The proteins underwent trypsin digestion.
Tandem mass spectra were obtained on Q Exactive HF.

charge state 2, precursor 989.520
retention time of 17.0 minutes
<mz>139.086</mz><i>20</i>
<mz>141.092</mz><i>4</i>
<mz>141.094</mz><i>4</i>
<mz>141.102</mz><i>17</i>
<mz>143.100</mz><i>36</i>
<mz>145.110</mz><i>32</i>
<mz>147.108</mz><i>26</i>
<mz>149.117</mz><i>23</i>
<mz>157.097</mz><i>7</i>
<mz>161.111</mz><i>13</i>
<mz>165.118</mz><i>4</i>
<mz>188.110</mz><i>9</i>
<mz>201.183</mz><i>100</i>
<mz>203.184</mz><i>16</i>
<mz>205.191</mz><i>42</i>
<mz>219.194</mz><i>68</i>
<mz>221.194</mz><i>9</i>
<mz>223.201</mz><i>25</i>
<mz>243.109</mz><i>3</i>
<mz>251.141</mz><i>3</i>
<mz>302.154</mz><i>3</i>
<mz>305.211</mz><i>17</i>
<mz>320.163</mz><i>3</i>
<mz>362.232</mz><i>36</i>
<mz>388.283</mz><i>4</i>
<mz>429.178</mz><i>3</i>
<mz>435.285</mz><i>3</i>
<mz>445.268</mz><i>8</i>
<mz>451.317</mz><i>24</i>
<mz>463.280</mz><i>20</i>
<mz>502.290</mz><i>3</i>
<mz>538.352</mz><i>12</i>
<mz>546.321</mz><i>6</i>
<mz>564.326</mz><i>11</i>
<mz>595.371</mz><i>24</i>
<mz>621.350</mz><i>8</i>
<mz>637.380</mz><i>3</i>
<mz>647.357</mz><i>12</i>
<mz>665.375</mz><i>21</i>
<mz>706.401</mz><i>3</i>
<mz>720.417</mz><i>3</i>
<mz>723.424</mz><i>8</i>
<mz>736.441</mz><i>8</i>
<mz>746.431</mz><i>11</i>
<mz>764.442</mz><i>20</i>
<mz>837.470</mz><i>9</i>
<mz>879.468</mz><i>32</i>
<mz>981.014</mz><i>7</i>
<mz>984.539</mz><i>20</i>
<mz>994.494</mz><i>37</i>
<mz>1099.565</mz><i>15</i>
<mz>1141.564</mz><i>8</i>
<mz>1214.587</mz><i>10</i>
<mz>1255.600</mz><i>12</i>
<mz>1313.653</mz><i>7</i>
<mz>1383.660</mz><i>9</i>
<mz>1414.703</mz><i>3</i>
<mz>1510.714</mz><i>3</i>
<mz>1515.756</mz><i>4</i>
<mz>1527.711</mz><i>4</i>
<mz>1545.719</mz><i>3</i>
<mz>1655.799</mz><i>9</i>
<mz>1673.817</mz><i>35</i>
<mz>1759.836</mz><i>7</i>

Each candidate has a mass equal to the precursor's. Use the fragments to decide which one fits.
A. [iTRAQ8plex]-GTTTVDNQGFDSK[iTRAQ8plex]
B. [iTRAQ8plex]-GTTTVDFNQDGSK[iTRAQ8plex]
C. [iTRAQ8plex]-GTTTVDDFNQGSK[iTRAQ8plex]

Selected: C, [iTRAQ8plex]-GTTTVDDFNQGSK[iTRAQ8plex].

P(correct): 99%
Ion assignments: 243.109 (NQ internal), 305.211 (tag ion), 362.232 (b1), 435.285 (a2), 445.268 (b2-18), 451.317 (y1), 463.280 (b2), 538.352 (y2), 546.321 (b3-18), 564.326 (b3), 595.371 (y3), 637.380 (a4), 647.357 (b4-18), 665.375 (b4), 706.401 (y4-17), 723.424 (y4), 746.431 (b5-18), 764.442 (b5), 837.470 (y5), 879.468 (b6), 981.014 (precursor-17^2), 984.539 (y6), 994.494 (b7), 1099.565 (y7), 1141.564 (b8), 1214.587 (y8), 1255.600 (b9), 1313.653 (y9), 1383.660 (b10), 1414.703 (y10), 1515.756 (y11), 1527.711 (b12)